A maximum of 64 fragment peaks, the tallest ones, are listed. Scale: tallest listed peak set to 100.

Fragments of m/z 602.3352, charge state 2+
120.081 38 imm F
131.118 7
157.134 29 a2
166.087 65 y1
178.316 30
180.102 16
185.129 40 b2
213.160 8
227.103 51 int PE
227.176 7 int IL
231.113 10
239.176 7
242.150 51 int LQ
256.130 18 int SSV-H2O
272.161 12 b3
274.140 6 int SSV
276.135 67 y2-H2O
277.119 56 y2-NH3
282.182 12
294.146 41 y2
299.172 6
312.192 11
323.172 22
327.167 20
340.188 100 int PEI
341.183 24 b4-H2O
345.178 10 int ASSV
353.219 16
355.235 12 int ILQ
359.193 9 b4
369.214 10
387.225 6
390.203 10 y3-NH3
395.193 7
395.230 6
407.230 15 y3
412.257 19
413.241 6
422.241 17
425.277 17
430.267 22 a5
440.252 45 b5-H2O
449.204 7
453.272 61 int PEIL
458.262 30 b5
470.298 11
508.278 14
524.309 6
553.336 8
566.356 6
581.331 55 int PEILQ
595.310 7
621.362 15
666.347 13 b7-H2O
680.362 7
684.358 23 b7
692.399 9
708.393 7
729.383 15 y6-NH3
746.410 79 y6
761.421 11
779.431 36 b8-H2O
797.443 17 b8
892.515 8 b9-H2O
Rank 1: LASSVPEILQF
ID confidence: near certain
Not ruled out: none close
Formula: C56H90N12O17
Precursor error: +1.0 ppm
Backbone bonds with an ion: 8 of 10
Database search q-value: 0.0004
Protein match: Lysosomal alpha-glucosidase (GAA, P10253)
Residues: 624-634

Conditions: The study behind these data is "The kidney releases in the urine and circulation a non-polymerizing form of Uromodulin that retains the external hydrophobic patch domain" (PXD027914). Derived from Homo sapiens. Sample details: method: Orbitrap Fusion Lumos, chymotrypsin digest, EThcD. Digested with chymotrypsin. Frag. method: HCD.